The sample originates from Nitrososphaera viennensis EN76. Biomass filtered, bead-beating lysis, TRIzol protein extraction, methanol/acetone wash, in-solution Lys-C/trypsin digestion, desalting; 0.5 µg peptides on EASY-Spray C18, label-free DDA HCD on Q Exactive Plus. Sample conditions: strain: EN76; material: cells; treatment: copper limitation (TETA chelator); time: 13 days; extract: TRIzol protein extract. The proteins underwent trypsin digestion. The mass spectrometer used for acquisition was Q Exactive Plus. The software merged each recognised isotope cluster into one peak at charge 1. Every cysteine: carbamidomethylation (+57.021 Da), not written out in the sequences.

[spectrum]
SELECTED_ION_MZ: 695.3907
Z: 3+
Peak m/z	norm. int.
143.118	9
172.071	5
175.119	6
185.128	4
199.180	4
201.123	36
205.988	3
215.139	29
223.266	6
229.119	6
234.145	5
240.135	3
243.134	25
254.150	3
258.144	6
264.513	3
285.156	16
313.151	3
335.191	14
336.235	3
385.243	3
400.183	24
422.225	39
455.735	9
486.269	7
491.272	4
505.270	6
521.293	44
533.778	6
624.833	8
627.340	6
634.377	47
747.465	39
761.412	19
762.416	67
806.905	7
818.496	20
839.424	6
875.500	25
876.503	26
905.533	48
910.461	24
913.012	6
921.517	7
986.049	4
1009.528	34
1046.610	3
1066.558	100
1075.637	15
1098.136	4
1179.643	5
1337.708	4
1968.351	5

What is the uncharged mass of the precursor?
2083.150 Da, the result of (m/z minus 1.00728) times 3.

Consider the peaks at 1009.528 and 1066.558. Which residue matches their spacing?
The distance between the peaks is 57.030, which fits the residue mass of glycine (G), 57.021.

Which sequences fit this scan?
1. IEEVRPDAVGLSALLVSTSK (99%)

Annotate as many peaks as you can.
| m/z | ion |
|---|---|
| 234.145 | y2 +SK |
| 335.191 | y3 +T |
| 422.225 | y4 +S |
| 521.293 | y5 +V |
| 634.377 | y6 +L |
| 747.465 | y7 +L |
| 818.496 | y8 +A |
| 905.533 | y9 +S |
| 1075.637 | y11 +GL |
| 921.517 | y18²⁺ |
| 986.049 | y19²⁺ +E |
| 243.134 | b2 +IE |
| 627.340 | b5 +EVR |
| 839.424 | b7 +PD |
| 910.461 | b8 +A |
| 455.735 | b8²⁺ |
| 1009.528 | b9 +V |
| 505.270 | b9²⁺ |
| 1066.558 | b10 +G |
| 533.778 | b10²⁺ |
| 1179.643 | b11 +L |
| 1337.708 | b13 +SA |
| 875.500 | b17²⁺ |
| 913.012 | y18-NH3²⁺ |
| 624.833 | b12-H2O²⁺ |
| 215.139 | a2 |
| 185.128 | AL internal |
| 201.123 | LS internal |
| 229.119 | EV internal |
| 240.135 | GLS-H2O internal |
| 258.144 | GLS internal |
| 385.243 | LSAL internal |

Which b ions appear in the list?
b2, b5, b7, b8, b9, b10, b11, b13 and b17.

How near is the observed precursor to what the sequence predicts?
Against the calculated m/z of 695.3914, the error is -1.1 ppm.

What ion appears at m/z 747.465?
For m/z 747.465, the assignment is y7: the last 7 residues (LLVSTSK), charge 1+.

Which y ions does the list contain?
y2, y3, y4, y5, y6, y7, y8, y9, y11, y18 and y19.